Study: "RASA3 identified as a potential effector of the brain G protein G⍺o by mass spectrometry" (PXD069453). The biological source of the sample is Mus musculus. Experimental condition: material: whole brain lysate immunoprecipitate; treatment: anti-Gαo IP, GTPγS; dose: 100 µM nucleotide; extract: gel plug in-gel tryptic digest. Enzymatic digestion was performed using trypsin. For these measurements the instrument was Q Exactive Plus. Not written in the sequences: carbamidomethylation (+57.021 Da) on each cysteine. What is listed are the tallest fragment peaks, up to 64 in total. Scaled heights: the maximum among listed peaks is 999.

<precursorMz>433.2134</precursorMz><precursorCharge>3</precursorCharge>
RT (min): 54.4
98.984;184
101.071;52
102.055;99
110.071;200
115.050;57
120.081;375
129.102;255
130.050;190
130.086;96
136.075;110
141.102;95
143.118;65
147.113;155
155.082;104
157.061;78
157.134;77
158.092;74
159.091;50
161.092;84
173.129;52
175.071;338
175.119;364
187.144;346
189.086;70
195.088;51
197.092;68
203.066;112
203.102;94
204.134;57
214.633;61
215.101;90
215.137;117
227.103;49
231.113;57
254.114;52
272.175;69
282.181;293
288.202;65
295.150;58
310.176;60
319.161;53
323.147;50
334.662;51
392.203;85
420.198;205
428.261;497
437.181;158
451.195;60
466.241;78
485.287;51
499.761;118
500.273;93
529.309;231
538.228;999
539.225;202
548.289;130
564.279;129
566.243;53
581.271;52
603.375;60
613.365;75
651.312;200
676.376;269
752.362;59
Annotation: 175.119: y1, 428.261: y4, 214.633: y4^2, 529.309: y5, 676.376: y6, 499.761: y10^2, 548.289: y11^2, 203.066: b2, 158.092: y1-NH3, 175.071: a2, 323.147: internal-GAGH, 420.198: internal-PGAGH, 110.071: immonium H, 120.081: immonium F
Candidate: DSPGAGHFTPGVR
Reliability: 99%
Mods: none | Formula: C56H84N18O18 | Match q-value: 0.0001 | Organism: Mus musculus | Observed mass: 1296.618 Da | Order not fixed by the main ion series: D1-S2, G4-H7, P10-V12